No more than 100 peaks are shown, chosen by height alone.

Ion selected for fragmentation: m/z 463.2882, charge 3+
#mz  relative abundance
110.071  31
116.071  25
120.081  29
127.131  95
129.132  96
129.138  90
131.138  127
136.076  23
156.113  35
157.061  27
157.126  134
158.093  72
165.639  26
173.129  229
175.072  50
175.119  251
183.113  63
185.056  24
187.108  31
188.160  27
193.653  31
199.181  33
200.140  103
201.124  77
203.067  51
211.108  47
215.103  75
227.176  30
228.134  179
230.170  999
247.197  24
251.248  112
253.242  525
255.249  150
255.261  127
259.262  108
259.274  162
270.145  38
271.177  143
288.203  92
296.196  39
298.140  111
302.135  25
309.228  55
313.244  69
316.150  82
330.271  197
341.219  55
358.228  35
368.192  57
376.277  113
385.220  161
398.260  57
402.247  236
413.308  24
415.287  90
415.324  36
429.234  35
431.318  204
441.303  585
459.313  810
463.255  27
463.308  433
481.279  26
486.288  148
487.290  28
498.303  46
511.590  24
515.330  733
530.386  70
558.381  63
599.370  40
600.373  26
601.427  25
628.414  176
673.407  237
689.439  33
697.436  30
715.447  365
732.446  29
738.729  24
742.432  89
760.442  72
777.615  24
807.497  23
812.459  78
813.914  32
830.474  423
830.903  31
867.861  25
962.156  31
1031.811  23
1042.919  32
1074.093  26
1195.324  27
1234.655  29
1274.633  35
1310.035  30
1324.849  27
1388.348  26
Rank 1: K(+229.16)TVDSLLNLR, 95%
PTMs: a TMT 6/10/11-plex tag on K1
Molecular formula: C58[13C]4H111N16[15N]O18
Error: +2.2 ppm
Cleavages seen: 8 of 9
Precursor neutral mass: 1386.843 Da
Order not shown by the fragments: K1-T2
Assigned peaks:
  127.131 reporter
  129.132 reporter
  129.138 reporter
  131.138 reporter
  158.093 y1-NH3
  173.129 int TV-CO
  175.072 int DS-CO
  175.119 y1
  183.113 int TV-H2O
  185.056 int DS-H2O
  187.108 int VD-CO
  199.181 int LL-CO
  200.140 int LN-CO
  201.124 int TV
  203.067 int DS
  215.103 int VD
  227.176 int LL
  228.134 int LN
  230.170 tag ion
  271.177 y2-NH3
  288.203 y2
  298.140 int TVD-H2O
  302.135 int VDS
  316.150 int TVD
  330.271 a1
  341.219 int LLN
  358.228 y6++
  385.220 y3-NH3
  402.247 y3
  429.234 int DSLL
  431.318 a2
  441.303 b2-H2O
  459.313 b2
  498.303 y4-NH3
  515.330 y4
  530.386 a3
  558.381 b3
  628.414 y5
  673.407 b4
  697.436 y6-H2O
  715.447 y6
  732.446 a5
  742.432 b5-H2O
  760.442 b5
  812.459 y7-H2O
  830.474 y7

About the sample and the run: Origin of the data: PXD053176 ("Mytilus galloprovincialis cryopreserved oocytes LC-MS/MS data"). The sample comes from Mytilus galloprovincialis. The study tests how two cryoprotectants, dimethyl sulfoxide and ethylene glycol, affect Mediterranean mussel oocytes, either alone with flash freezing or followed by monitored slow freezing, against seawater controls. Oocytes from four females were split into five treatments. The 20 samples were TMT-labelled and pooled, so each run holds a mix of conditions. The sample: material: oocytes; multiplexed conditions: seawater control, DMSO 1.5 M, ethylene glycol 1.5 M, each cryoprotectant with flash freezing or monitored slow freezing; fraction: 6. Enzymatic digestion was performed using trypsin. Acquisition was done on LTQ Orbitrap Elite.